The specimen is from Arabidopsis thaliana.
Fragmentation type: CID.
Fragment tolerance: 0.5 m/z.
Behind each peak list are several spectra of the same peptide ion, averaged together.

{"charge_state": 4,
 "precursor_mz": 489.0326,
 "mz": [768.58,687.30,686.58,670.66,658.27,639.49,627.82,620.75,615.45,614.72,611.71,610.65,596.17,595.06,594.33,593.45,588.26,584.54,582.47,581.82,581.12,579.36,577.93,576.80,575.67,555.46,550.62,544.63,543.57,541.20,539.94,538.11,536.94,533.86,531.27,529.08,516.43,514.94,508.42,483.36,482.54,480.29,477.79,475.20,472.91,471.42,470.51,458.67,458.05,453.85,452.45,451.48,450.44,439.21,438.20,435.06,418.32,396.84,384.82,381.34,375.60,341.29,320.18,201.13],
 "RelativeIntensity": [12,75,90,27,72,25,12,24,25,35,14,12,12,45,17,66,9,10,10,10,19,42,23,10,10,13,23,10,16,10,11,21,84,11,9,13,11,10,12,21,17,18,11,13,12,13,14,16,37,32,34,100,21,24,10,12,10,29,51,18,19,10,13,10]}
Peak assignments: 384.82 y4^2, 451.48 y1, 452.45 y1 iso1, 536.94 b7^2, 541.20 b2, 555.46 y7^2, 582.47 y2, 593.45 b8^2, 639.49 y3, 658.27 b9^2, 686.58 b10^2, 768.58 y4
Top hit: [+304.2054]-HVVFGQ[+0.9840]VIEGMK[+304.2054]
Match confidence: 0.99
Modified residues: an iTRAQ 8-plex tag on the N-terminus, deamidation on Q6 and an iTRAQ 8-plex tag on K12 | Chemical formula: C75[13C]14H145N21[15N]2O23S | Monoisotopic mass: 1952.1015 Da | Share of listed intensity explained: 37% | Cleavages seen: 7 of 11 | Protein: Peptidyl-prolyl cis-trans isomerase CYP20-3, chloroplastic (CYP20-3, P34791) | Position in protein: 217-228 | Protein's organism: Arabidopsis thaliana